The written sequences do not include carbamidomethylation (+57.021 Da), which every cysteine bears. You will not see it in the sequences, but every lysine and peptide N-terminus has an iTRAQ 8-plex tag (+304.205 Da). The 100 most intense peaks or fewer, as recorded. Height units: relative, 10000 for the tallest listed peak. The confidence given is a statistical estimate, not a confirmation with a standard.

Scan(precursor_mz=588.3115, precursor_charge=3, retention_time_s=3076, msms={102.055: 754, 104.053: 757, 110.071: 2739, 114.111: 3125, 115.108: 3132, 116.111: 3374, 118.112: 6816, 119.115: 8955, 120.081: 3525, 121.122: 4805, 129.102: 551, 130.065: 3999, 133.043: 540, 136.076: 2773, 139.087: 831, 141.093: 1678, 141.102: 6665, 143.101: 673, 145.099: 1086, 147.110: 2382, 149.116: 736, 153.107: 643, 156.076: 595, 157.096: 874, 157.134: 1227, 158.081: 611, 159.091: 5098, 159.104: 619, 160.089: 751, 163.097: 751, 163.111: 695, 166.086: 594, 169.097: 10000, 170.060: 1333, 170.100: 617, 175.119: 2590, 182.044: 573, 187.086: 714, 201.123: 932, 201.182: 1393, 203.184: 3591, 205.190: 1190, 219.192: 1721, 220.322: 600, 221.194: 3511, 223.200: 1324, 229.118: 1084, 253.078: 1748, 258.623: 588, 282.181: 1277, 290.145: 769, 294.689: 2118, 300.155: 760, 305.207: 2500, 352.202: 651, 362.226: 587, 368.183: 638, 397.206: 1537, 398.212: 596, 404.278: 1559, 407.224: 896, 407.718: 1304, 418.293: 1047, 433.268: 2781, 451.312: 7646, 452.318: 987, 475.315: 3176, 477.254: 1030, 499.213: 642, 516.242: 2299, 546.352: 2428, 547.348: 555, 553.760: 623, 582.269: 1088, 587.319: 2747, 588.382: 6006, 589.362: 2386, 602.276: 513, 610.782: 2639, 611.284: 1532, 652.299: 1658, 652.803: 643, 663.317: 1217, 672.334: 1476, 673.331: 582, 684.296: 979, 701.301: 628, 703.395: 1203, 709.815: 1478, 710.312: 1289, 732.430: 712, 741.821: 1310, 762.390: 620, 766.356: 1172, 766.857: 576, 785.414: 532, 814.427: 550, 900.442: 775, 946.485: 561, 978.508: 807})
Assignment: QIWMDLGVPEDR
How sure: high, 99%
Runners-up: nothing close
Calculated mass: 1761.9027 Da
Precursor mass error: +5.7 ppm
Matched intensity: 30%
Bond coverage: 9 of 11
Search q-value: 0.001
Order not fixed by the main ion series: G7-V8, P9-E10
Fragment matches:
119.115	reporter
118.112	reporter
159.091	imm(W)
121.122	reporter
116.111	reporter
115.108	reporter
114.111	reporter
433.268	b1
175.119	y1
546.352	b2
516.242	y4
672.334	y6
978.508	b5
900.442	y8
290.145	y2
104.053	imm(M)
102.055	imm(E)
732.430	b3
499.213	y4-NH3
258.623	y4^2+
673.331	y6 13C
785.414	y7

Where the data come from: The biological material was derived from Penaeus vannamei. Sample conditions: material: hepatopancreas; treatment: white spot syndrome virus infection; time: 12 h post infection. Protease for the digest: trypsin. Acquired on Q Exactive HF.